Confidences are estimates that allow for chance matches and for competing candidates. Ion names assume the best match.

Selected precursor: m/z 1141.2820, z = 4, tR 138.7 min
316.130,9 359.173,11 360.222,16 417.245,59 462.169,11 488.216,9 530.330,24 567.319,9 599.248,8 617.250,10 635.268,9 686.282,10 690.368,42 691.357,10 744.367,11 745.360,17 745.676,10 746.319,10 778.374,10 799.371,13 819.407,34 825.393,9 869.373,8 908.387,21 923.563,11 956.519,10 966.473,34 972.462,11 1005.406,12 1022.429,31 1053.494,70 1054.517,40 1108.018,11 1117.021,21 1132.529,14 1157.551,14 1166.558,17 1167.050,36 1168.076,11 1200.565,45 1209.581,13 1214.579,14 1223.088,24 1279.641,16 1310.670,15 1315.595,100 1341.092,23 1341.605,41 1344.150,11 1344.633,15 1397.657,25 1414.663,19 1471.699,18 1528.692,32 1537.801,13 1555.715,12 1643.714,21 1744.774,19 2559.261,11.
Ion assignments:
360.222 → y3
417.245 → y4
530.330 → y5
690.368 → y6
819.407 → y7
966.473 → y8
1053.494 → y9
1200.565 → y10
1315.595 → y11
1414.663 → y12
1471.699 → y13
1528.692 → y14
1643.714 → y15
1744.774 → y16
635.268 → b6
908.387 → b8
1022.429 → b9
1117.021 → b19++
1166.558 → b20++
1223.088 → b21++
1279.641 → b22++
1344.150 → b23++
1397.657 → y12-NH3
316.130 → b3-H2O
488.216 → b5-H2O
617.250 → b6-H2O
1005.406 → b9-NH3
1108.018 → b19-H2O++
1157.551 → b20-H2O++
1214.579 → b21-NH3++
462.169 → int. ATEC[+57.0215]
744.367 → int. PQEFNK
1167.050 → b20++ iso1
Suggested sequence: EFGATEC[+57.0215]INPQEFNKPIQEVLIEMTDGGVDFSFEC[+57.0215]IGNVK
Confidence in the match: almost certain
Elemental formula: C200H305N49O67S3 | Theoretical neutral mass: 4561.1128 Da | Share of listed intensity explained: 70% | Backbone bonds with an ion: 22 of 39 | Order not shown by the fragments: E1-E6, C7-I8, P10-E19, N38-K40

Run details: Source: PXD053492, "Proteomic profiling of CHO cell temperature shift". Taxon: Cricetulus griseus. The sample: strain: CHO-K1 (monoclonal antibody producing); material: cells; medium: SFM-II; treatment: 37 °C (no shift). The digest was prepared with trypsin. Measured on Orbitrap Eclipse (HCD).